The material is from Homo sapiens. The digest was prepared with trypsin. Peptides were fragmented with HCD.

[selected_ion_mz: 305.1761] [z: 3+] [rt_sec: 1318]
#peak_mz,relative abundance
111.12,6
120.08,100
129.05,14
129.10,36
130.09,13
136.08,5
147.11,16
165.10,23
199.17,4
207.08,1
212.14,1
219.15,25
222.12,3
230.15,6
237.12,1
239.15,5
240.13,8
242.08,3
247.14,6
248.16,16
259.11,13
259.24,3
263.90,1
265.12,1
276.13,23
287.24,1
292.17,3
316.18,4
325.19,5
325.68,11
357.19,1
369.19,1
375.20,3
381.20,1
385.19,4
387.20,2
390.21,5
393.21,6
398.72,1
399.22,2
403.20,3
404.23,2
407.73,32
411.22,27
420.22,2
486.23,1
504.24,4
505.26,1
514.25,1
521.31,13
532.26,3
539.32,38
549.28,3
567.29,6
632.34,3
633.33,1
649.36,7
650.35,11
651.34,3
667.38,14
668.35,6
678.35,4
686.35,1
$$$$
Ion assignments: y1 +K 147.11; y2 +T 248.16; y3 +Y 411.22; y4 +K 539.32; y5 +Q 667.38; y6²⁺ +F 407.73; b2 +VF 247.14; b3 +Q 375.20; y1-H2O 129.10; y1-NH3 130.09; y2-H2O 230.15; y3-H2O 393.21; y4-H2O 521.31; y5-H2O 649.36; y5-NH3 650.35; y5-H2O²⁺ 325.19; y5-NH3²⁺ 325.68; y6-H2O²⁺ 398.72; b3-H2O 357.19; a2 219.15; internal YT-CO 237.12; internal YT 265.12; internal FQ 276.13; internal KY 292.17; internal FQK 404.23; internal QKY 420.22; internal FQKY 567.29; immonium F 120.08; immonium Y 136.08
Suggested sequence: VFQKYTK 99%
Molecular formula: C44H68N10O11
Mass error: -0.5 ppm
Intensity explained: 76%
Bond coverage: 6 of 6
From protein: Annexin A1 (ANXA1, P04083)
Position in protein: 236-242
Observed mass: 912.506 Da
Residues whose order the peaks leave open: none